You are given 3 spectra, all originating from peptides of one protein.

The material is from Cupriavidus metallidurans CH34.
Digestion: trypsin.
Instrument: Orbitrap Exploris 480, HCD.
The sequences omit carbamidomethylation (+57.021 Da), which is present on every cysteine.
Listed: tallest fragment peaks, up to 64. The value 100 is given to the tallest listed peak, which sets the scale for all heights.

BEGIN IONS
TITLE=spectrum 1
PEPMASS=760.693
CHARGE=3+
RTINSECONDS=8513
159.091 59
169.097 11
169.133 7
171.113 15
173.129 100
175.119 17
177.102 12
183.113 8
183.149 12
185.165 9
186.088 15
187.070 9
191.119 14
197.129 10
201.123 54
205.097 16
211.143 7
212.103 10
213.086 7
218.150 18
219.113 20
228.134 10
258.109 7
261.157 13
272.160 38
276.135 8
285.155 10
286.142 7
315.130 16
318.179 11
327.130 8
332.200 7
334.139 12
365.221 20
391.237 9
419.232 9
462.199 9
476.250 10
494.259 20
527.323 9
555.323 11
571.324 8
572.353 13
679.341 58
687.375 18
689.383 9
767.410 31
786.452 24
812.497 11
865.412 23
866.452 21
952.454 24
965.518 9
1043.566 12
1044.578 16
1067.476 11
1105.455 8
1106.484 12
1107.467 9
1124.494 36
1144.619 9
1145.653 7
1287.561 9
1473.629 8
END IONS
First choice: TVAFIGFADAYGDSWGQEFAK
Probability correct: 99%
Close rivals: n/a
Assigned peaks:
- imm. W, 159.091
- internal VA, 171.113
- a2, 173.129
- internal GF-CO, 177.102
- y3²⁺, 183.113
- internal GQ, 186.088
- internal AD, 187.070
- internal AF-CO, 191.119
- b2, 201.123
- internal GF, 205.097
- y2, 218.150
- internal AF, 219.113
- internal QE, 258.109
- internal FI, 261.157
- b3, 272.160
- internal GFA, 276.135
- internal GQE, 315.130
- internal VAF, 318.179
- internal FAD, 334.139
- y3, 365.221
- a4, 391.237
- b4, 419.232
- internal GQEF, 462.199
- y4-H2O, 476.250
- y4, 494.259
- b6-H2O, 571.324
- y6, 679.341
- y7, 865.412
- y8, 952.454
- y9, 1067.476
- y10-H2O, 1106.484
- y10-NH3, 1107.467
- y10, 1124.494
- y11, 1287.561
- y13, 1473.629

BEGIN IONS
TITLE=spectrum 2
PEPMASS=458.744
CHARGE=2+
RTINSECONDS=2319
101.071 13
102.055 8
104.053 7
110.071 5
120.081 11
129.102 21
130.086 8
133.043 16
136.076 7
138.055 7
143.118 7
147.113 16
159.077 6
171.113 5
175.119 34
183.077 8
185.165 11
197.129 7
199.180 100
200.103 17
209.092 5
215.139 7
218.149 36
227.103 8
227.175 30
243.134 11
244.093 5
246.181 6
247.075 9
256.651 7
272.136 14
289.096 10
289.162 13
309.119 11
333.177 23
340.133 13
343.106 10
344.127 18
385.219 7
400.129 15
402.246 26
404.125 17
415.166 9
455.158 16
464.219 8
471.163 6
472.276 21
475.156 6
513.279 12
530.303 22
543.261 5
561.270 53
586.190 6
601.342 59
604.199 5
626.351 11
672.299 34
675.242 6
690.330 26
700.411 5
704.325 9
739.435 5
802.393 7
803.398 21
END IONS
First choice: IIEPMDAK
Probability correct: 99%
Close rivals: n/a
Assigned peaks:
- imm. E, 102.055
- imm. M, 104.053
- y1-H2O, 129.102
- y1-NH3, 130.086
- y1, 147.113
- a2, 199.180
- y2, 218.149
- b2, 227.175
- y5-H2O²⁺, 272.136
- y3, 333.177
- internal PMD, 344.127
- internal PMDA, 415.166
- y4, 464.219
- y5-H2O, 543.261
- y5, 561.270
- y6-H2O, 672.299
- y7, 803.398

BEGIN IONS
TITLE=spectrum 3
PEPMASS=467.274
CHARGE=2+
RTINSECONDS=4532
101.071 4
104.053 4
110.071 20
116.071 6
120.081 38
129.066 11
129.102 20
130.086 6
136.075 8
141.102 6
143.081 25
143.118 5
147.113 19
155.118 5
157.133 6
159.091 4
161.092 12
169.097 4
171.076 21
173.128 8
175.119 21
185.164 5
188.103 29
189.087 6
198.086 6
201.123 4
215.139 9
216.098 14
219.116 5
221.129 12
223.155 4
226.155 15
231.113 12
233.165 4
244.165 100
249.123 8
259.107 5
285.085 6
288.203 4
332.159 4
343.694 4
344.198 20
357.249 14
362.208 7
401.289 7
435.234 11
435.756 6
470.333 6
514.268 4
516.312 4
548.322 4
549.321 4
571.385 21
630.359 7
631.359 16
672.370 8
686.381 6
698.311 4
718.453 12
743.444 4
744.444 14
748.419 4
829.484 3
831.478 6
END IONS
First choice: NTFTLLPK
Probability correct: 99%
Close rivals: n/a
Assigned peaks:
- imm. F, 120.081
- y1-H2O, 129.102
- y1-NH3, 130.086
- y1, 147.113
- a2, 188.103
- b2-H2O, 198.086
- b2, 216.098
- y2-H2O, 226.155
- y2, 244.165
- internal FTL-H2O, 344.198
- y3, 357.249
- internal FTL, 362.208
- y4, 470.333
- y5, 571.385
- b6-H2O, 672.370
- y6, 718.453
Probably mixed in: TSLNDLLR/2 at m/z 466.26, with y1 175.119, b2 189.087, y2 288.203, y3 401.289, y4 516.312, y5 630.359, y6 743.444

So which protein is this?
ABC-type transporter, periplasmic component (Rmet_3513, Q1LHJ1).

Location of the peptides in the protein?
NTFTLLPK (46-53), IIEPMDAK (122-129), TVAFIGFADAYGDSWGQEFAK (158-178).

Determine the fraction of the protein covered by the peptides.
Of the 382 residues in the protein, the peptides cover 37, or 10%.